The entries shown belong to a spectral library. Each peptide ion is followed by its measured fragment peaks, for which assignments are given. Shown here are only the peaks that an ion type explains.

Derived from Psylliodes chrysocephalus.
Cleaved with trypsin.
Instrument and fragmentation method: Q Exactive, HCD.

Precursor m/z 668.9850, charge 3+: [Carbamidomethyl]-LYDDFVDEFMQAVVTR
143.12 39 a1
171.11 5 b1
173.13 6 VT-CO internal
175.12 23 y1
201.12 6 VT internal
245.08 24 DE internal
259.14 4 y2-NH3
260.11 19 MQ internal
276.17 20 y2
306.18 35 a2
328.20 17 y6-H2O++
334.17 16 b2
375.23 39 y3
378.13 5 DDF internal
449.20 16 b3
474.30 52 y4
545.34 85 y5
564.23 53 b4
656.37 17 y6-NH3
673.40 100 y6
683.30 28 a5
711.30 53 b5
804.44 62 y7
810.36 27 b6
925.39 27 b7
951.50 18 y8
1054.44 25 b8
1195.58 7 y10
1201.52 4 b9
Conf.: fairly high, 90%